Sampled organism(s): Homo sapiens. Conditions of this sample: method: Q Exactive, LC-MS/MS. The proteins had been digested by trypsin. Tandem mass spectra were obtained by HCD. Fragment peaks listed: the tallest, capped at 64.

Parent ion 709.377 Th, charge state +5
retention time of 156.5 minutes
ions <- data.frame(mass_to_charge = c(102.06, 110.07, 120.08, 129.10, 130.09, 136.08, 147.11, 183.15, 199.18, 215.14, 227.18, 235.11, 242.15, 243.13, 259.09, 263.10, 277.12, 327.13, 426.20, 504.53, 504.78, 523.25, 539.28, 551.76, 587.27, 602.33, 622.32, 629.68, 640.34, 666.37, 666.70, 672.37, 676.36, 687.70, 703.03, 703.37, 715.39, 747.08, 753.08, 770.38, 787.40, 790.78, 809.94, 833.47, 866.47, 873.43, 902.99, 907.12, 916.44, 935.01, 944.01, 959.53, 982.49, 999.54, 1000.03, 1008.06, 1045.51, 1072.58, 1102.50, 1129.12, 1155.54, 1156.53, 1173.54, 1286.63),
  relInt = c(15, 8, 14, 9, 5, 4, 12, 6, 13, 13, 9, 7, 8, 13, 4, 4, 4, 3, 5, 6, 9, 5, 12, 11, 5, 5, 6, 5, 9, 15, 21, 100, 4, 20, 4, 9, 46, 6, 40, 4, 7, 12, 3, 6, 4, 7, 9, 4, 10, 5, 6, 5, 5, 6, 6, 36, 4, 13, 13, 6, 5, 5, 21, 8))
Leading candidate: LPDNVTFEEGALIEPLSVGIHAC[Carbamidomethyl]RRGGVTLGHK (confidence 85%); or PLDNVTFEEGALIEPLSVGIHAC[Carbamidomethyl]RRGGVTLGHK (confidence 5%)
The peaks leave doubt about the order of one residue pair.
Modifications: carbamidomethylation on C23 | Molecular formula: C155H252N46O47S | Theoretical neutral mass: 3541.8464 Da | Explained intensity: 73% | Bond coverage: 13 of 32 | Source protein: Sorbitol dehydrogenase (SORD, Q00796) | Order not shown by the fragments: L1-V5, T6-F7, S17-V18, G19-H32
Peaks accounted for, assuming the first: 672.37 y19^3, 715.39 y20^3, 753.08 y21^3, 1008.06 y19^2, 1173.54 b11, 102.06 Imm-E, 120.08 Imm-F, 199.18 internal-LI-28, 1102.50 b10, 243.13 internal-IE, 215.14 internal-TL, 1072.58 y20^2, 790.78 y22^3, 539.28 b5, 147.11 y1, 916.44 b8, 902.99 y17^2, 227.18 internal-LI, 129.10 y1-18, 110.07 Imm-H, 242.15 internal-GAL, 1286.63 b12, 787.40 b7, 622.32 b6-18, 999.54 y19-17^2, 1129.12 y21^2, 833.47 y24^3, 183.15 a2, 1155.54 b11-18, 130.09 y1-17, 426.20 internal-PDNV, 602.33 y17^3, 959.53 y18^2, 277.12 internal-FE, 259.09 internal-EE, 770.38 b7-17, 809.94 y15^2, 327.13 internal-PDN